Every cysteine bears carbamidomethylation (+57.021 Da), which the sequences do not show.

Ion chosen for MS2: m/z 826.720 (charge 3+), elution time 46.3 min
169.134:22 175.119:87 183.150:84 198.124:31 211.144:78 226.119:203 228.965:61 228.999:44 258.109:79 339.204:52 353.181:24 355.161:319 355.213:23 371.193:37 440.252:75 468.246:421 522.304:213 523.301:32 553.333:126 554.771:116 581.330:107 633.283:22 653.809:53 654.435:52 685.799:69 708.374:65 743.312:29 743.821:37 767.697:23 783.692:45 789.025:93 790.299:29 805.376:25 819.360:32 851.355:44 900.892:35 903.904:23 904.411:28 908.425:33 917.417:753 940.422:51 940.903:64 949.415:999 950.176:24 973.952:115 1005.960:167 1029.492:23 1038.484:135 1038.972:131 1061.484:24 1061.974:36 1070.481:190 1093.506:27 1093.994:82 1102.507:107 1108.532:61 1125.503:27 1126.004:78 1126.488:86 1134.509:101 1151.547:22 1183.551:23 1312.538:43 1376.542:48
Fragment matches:
- y1 +R, 175.12
- y4 +IAY, 522.30
- y6 +AD, 708.37
- y9++ +ERD, 554.77
- y11++ +M[Oxidation]D, 685.80
- y12++ +D, 743.31
- y14++ +SE, 851.36
- y15++ +V, 900.89
- y16++ +P, 949.42
- y17++ +I, 1005.96
- y18++ +E, 1070.48
- y19++ +Q, 1134.51
- y20+++ +P, 789.03
- b2 +LP, 211.14
- b3 +Q, 339.20
- b4 +E, 468.25
- b5 +I, 581.33
- y7-H2O, 805.38
- y11-CH4SO++, 653.81
- y14-CH4SO++, 819.36
- y16-CH4SO++, 917.42
- y16-NH3++, 940.90
- y17-CH4SO++, 973.95
- y18-CH4SO++, 1038.48
- y18-H2O++, 1061.48
- y19-CH4SO++, 1102.51
- y19-H2O++, 1125.50
- y19-NH3++, 1126.00
- b19-H2O++, 1061.97
- a2, 183.15
- a4, 440.25
- a5, 553.33
- int PQ-CO, 198.12
- int PQ, 226.12
- int QE, 258.11
- int QEI-H2O, 353.18
- int PQE, 355.16
- int QEI, 371.19
- y12++ isotope, 743.82
Hits:
- LPQEIPVSEDM[Oxidation]DERDADIAYR 99%
Modified residues: oxidation on M11; Theoretical neutral mass: 2477.1380 Da; Share of listed intensity explained: 83%; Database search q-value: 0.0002; Neutral mass: 2477.138 Da; Order taken from the database: S8-E9, M11-D12, E13-D15, A16-D17, I18-Y20

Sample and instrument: Sample conditions: organism: Metallosphaera javensis; material: whole cells; treatment: none (host monoculture). Proteins were subjected to digestion with trypsin. Instrument and fragmentation method: Orbitrap Exploris 480, HCD.